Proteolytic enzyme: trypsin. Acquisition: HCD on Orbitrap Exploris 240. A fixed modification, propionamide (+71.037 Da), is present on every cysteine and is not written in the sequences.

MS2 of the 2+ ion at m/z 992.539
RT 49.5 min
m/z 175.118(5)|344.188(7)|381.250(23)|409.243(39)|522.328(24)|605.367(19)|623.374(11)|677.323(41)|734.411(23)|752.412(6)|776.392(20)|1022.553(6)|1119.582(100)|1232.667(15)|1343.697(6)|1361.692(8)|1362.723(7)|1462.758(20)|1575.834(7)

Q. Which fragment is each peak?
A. 175.118 y1 | 381.250 a4 | 409.243 b4 | 522.328 b5 | 605.367 b6-H2O | 623.374 b6 | 677.323 y5 | 734.411 b7-H2O | 752.412 b7 | 776.392 y6 | 1119.582 y9 | 1232.667 y10 | 1343.697 y11-H2O | 1361.692 y11 | 1462.758 y12 | 1575.834 y13

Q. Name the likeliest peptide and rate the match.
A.
1) (-17.03)-QLAILTELPFVVPFEER, confident, 99%